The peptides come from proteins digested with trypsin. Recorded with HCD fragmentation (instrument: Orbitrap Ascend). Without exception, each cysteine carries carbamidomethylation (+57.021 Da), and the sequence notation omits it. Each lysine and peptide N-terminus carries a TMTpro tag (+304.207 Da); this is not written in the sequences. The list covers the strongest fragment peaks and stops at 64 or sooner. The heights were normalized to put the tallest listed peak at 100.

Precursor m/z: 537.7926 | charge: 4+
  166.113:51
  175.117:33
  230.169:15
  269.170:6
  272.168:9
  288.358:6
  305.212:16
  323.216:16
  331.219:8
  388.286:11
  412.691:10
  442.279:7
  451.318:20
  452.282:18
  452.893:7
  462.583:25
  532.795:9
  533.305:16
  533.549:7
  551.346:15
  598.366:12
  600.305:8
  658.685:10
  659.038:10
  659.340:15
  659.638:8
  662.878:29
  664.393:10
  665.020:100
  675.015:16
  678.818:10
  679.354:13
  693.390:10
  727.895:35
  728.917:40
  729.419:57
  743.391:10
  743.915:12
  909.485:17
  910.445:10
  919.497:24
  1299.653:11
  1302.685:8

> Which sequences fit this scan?
- FVPDKEFSGSDRR: very strong, 99%

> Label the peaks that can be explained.
y(2)++ 166.113 | y(1) 175.117 | b(6)++ 662.878 | y(9)+++ 462.583 | b(1) 452.282 | b(11)++ 909.485 | intact tag 305.212 | b(2) 551.346 | b(5)++ 598.366 | b(12)+++ 658.685 | y(2) 331.219

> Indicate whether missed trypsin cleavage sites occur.
2 in total, after K5 and R12.

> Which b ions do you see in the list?
b1, b2, b5, b6, b11 and b12.

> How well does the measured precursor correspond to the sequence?
Calculation gives m/z 537.7978, hence an error of -9.6 ppm.

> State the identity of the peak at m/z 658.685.
The ion observed at m/z 658.685 is b(12)+++. It represents the first 12 residues (FVPDKEFSGSDR), charge 3+.